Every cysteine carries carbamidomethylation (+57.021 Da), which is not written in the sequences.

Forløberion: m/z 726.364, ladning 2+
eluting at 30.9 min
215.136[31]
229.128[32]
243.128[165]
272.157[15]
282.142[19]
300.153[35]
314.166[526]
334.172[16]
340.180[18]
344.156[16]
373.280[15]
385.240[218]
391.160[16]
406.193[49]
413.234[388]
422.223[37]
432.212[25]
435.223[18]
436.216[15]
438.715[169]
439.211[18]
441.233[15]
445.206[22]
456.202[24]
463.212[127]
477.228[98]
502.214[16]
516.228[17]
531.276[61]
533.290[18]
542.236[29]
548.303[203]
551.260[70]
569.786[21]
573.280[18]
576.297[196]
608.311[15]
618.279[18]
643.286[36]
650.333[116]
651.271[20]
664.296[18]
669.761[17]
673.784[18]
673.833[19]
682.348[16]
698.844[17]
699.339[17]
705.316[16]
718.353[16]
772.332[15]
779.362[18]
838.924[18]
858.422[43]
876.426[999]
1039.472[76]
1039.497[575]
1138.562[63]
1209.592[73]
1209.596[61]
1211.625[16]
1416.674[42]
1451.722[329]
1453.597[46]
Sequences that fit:
  LEAVYPEVESTSK (confidence 99%)
Molecular formula: C64H102N14O24
Calculated mass: 1450.7191 Da
Matched intensity: 75%
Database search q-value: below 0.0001
Neutral mass: 1450.713 Da
Residues the ladder does not order: L1-E2, P6-E7, S10-K13
Assignments: 422.223 y4 | 551.260 y5 | 650.333 y6 | 876.426 y8 | 438.715 y8²⁺ | 1039.497 y9 | 1138.562 y10 | 569.786 y10²⁺ | 1209.596 y11 | 314.166 b3 | 413.234 b4 | 576.297 b5 | 858.422 y8-H2O | 215.136 a2 | 385.240 a4 | 548.303 a5 | 1451.722 p | 282.142 EAV-H2O internal | 300.153 EAV internal | 334.172 AVY internal | 643.286 PEVEST internal

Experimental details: The digest was prepared with trypsin.